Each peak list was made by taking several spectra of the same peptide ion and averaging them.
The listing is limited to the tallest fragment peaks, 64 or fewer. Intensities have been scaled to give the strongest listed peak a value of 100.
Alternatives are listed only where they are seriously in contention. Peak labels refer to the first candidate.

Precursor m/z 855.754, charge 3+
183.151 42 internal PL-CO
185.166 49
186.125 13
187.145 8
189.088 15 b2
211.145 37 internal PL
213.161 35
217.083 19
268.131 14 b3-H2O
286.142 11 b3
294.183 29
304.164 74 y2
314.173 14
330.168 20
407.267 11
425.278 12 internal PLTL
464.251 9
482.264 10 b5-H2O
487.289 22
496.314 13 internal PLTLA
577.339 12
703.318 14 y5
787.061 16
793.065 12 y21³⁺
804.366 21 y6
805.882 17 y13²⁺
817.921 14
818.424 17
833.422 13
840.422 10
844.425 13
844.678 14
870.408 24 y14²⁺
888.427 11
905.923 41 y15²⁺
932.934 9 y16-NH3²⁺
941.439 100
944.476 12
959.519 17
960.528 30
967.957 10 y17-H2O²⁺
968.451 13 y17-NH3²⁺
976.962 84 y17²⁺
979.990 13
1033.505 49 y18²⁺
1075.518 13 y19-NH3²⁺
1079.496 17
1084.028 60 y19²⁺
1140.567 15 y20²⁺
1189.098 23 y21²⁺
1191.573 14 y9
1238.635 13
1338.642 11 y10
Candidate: STPLTLAAAENSAFIHHTHFDER [very high]
Modified residues: none
Molecular formula: C113H169N33O36
Intensity explained: 55%
Bond coverage: 13 of 22
Protein: 2-succinyl-5-enolpyruvyl-6-hydroxy-3-cyclohexene-1-carboxylate synthase (menD, P17109)
Location: 34-56
Order not shown by the fragments: S1-T2, N11-A13, I15-H17, H19-D21, E22-R23

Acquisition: Sampled organism(s): Escherichia coli. Fragment ions were generated by HCD.